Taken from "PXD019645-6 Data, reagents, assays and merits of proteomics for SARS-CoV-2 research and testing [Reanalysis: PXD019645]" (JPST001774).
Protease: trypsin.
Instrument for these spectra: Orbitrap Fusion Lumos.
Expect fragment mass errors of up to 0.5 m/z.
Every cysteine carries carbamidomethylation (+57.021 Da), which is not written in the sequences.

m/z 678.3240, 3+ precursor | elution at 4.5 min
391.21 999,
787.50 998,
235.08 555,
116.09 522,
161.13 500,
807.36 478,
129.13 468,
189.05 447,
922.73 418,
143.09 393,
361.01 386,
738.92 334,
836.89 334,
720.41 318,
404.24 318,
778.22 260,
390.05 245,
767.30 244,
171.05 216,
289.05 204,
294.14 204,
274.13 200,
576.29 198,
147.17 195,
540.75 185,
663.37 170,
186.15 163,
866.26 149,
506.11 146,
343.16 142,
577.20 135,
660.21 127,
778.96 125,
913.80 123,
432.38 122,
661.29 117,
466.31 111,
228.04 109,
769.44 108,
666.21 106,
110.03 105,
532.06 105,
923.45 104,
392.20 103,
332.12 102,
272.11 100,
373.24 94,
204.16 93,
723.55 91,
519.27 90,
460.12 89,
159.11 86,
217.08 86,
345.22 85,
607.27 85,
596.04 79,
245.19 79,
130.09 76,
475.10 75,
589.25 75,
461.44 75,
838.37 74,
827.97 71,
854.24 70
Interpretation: STGDVPHTSATGDSGSGKPFK
Chance of being right: 99%
Mods: none
Error: +0.2 ppm
Explained intensity: 61%
Observed mass: 2031.950 Da
Matched peaks:
- 110.03: imm. H
- 129.13: y1-H2O+
- 147.17: y1+
- 161.13: a2+
- 171.05: b2-H2O+
- 189.05: b2+
- 228.04: b3-H2O+
- 294.14: y2+
- 332.12: y6++
- 343.16: b4-H2O+
- 361.01: b4+ or y11+++
- 373.24: y3-H2O+
- 391.21: y3+
- 392.20: y3+ 13C
- 404.24: y8++
- 460.12: b5+
- 519.27: y4+
- 540.75: y11++
- 576.29: y5+
- 663.37: y6+
- 720.41: y7+
- 738.92: y15++
- 767.30: a8+
- 787.50: y16++
- 807.36: y8+
- 827.97: y17-H2O++
- 836.89: y17++
- 922.73: y19++